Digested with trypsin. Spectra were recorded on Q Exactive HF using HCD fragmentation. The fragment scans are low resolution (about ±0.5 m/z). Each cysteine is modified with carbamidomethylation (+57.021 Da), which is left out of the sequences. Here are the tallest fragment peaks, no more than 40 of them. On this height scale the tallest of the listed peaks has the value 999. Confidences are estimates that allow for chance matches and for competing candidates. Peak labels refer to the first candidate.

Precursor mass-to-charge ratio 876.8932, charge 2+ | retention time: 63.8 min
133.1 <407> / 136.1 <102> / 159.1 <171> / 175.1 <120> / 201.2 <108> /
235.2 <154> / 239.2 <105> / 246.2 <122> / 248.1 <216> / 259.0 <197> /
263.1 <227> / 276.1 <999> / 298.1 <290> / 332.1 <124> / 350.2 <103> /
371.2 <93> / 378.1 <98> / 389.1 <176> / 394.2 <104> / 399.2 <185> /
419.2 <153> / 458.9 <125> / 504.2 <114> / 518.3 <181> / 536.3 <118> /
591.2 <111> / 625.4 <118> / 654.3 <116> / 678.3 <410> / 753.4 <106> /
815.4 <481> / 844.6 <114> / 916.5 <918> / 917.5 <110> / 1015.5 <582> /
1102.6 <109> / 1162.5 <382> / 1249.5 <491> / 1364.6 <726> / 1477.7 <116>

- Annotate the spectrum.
  263.1 y2 +PF, 419.2 y3 +R, 518.3 y4 +V, 678.3 y5 +C, 815.4 y6 +H, 916.5 y7 +T, 458.9 y7 2+, 1015.5 y8 +V, 1162.5 y9 +F, 1249.5 y10 +S, 625.4 y10 2+, 1364.6 y11 +D, 1477.7 y12 +I, 276.1 b2 +DC, 389.1 b3 +I, 504.2 b4 +D, 591.2 b5 +S, 259.0 b2-NH3, 371.2 b3-H2O, 248.1 a2, 917.5 y7 isotope

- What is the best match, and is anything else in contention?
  {"DCIDSFVTHCVRPF": "very strong"}

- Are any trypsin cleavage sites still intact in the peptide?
  No missed sites.

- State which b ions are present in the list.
  b2, b3, b4 and b5.

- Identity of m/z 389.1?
  The peak at m/z 389.1 is b3: the first 3 residues (DCI), charge 1+.

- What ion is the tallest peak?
  Identity of m/z 276.1: b2 - the first 2 residues (DC), charge 1+.